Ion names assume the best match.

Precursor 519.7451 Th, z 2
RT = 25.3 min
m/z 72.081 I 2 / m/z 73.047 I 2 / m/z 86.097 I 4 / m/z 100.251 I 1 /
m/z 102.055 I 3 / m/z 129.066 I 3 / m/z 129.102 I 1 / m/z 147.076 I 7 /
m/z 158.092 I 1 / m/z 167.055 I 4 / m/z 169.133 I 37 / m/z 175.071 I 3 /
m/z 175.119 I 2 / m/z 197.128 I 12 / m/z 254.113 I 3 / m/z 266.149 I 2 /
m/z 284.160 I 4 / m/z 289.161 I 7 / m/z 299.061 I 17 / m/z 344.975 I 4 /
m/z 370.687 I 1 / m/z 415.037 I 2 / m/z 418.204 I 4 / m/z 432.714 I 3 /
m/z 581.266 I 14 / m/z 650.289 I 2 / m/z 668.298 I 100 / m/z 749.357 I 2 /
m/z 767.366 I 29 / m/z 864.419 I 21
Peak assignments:
ion	m/z
y1 +R	175.119
y3 +GG	289.161
y4 +E	418.204
y5 +Y	581.266
y6 +S	668.298
y7 +V	767.366
y8 +P	864.419
y8++	432.714
b2 +SS	175.071
y1-NH3	158.092
y6-H2O	650.289
y7-H2O	749.357
b3-H2O	254.113
a2	147.076
internal PV-CO	169.133
internal PV	197.128
internal SPV-H2O	266.149
internal SPV	284.160
Imm-V	72.081
Imm-E	102.055
Best match: SSPVSYEGGR
Probability: 99%
Chemical formula: C43H67N13O17 | Calculated mass: 1037.4778 Da | Intensity explained: 87% | Observed mass: 1037.476 Da

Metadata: Species sampled: Schistosoma mansoni. The sample: material: esophageal fragment of adult worm; time: adult, 45 days after mouse infection. For digestion, trypsin was used. Run on Q Exactive HF.